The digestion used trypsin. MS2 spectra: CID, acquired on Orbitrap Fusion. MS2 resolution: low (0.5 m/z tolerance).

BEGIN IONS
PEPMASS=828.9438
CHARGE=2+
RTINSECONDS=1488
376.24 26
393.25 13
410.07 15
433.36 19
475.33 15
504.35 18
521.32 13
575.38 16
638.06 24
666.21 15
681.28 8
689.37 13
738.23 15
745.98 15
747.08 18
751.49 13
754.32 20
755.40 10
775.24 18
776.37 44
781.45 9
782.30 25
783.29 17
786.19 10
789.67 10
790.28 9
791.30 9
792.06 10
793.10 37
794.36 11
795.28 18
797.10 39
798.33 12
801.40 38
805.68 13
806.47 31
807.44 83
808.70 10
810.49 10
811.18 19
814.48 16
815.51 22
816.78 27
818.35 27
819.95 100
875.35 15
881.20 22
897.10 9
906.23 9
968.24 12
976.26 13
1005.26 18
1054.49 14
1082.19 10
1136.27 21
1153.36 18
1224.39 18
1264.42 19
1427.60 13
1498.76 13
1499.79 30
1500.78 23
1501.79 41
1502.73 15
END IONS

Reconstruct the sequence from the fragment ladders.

Precursor m/z 828.9438 at 2+ works out to 1655.873 Da neutral mass.

y series | from C-terminus | start H2O + H+ (19.018):
y1 376.24: +357.22 = K(+229.16)
y2 433.36: +57.12 = G
y3 504.35: +70.99 = A
y4 575.38: +71.03 = A
y5 689.37: +113.99 = N
y6 776.37: +87.00 = S
y7 875.35: +98.98 = V
Between the last y ion and the whole peptide (MH+): 781.53 = residues not identified by this step

Start at 1.007 (a proton) and follow the b series from the N-terminus:
b1 393.25: +392.24 = Y with the terminal +229.16
b2 521.32: +128.07 = Q
b3 681.28: +159.96 = C(+57.02)
b4 782.30: +101.02 = T
b5 881.20: +98.90 = V
b6 968.24: +87.04 = S
b8 1153.36: +185.12 = possibly A + N, or G + Q
b9 1224.39: +71.03 = A
Spacing between the final b ion and MH+ minus water: 414.48 = possibly G + K(+229.16)

The matching peptide is (tmt)-YQC(cam)TVSNAAGK(tmt); 1655.871 Da is its calculated mass.

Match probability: 99%
Fragment annotation: 376.24 y1, 393.25 b1, 433.36 y2, 504.35 y3, 521.32 b2, 575.38 y4, 681.28 b3, 689.37 y5, 754.32 a4, 776.37 y6, 782.30 b4, 819.95 precursor-H2O(2+), 875.35 y7, 881.20 b5, 968.24 b6, 1153.36 b8, 1224.39 b9, 1264.42 y10 or b10-NH3